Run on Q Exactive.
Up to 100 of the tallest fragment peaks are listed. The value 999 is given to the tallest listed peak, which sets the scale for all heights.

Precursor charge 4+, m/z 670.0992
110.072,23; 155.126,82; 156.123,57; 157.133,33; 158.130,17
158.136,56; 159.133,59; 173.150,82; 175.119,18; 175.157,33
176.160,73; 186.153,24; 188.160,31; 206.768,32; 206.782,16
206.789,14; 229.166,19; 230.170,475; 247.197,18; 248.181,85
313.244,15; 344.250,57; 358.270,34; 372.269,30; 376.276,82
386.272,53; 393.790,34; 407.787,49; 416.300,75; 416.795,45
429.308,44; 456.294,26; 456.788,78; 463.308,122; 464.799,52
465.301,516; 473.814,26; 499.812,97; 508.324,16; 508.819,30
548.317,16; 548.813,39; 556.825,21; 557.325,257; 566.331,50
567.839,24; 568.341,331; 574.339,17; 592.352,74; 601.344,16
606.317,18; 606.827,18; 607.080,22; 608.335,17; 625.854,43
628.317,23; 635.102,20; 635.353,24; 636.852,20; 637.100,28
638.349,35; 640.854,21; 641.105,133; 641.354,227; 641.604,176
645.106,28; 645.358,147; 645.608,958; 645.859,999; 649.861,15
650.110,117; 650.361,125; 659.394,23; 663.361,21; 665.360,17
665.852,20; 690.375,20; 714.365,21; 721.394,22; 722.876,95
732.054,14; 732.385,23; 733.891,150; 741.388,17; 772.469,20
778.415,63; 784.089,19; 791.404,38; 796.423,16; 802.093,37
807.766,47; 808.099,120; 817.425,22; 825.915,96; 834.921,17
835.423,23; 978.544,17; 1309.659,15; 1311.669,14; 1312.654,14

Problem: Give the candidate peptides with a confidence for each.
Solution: (+229.16)-RK(+229.16)ADS(+79.97)DSEDK(+229.16)GEESK(+229.16)
Reliability: confident, 98%

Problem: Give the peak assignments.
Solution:
| m/z | ion |
|---|---|
| 230.170 | tag ion |
| 358.270 | y(1)-H2O |
| 372.269 | b(2)++ |
| 376.276 | y(1) |
| 386.272 | b(1) |
| 407.787 | b(3)++ |
| 429.308 | int K(+229.16)A |
| 456.294 | b(4)-H2O++ |
| 456.788 | b(4)-NH3++ |
| 463.308 | y(2) |
| 465.301 | b(4)++ |
| 499.812 | b(5)-H3PO4++ |
| 557.325 | b(6)-H3PO4++ |
| 568.341 | y(6)++ |
| 574.339 | y(3)-H2O |
| 592.352 | y(3) |
| 606.317 | b(6)++ |
| 606.827 | b(6)++ isotope |
| 625.854 | y(7)++ |
| 665.360 | b(8)-H3PO4++ |
| 665.852 | prec-NH3++++ |
| 690.375 | y(8)++ |
| 721.394 | y(4) |
| 722.876 | b(9)-H3PO4++ |
| 733.891 | y(9)++ |
| 778.415 | y(5) |
| 791.404 | y(10)++ |
| 825.915 | y(11)-H3PO4++ |

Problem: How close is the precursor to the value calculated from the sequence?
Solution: The mass error is -3.8 ppm, as the calculated m/z is 670.1018.

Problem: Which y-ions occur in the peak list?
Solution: y1, y2, y3, y4, y5, y6, y7, y8, y9 and y10.

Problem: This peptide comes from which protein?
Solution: Chromobox protein homolog 1 (CBX1, P83916), residues 85 to 99.

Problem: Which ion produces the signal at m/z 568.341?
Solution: You are looking at y(6)++ at m/z 568.341, which corresponds to the last 6 residues (KGEESK), charge 2+.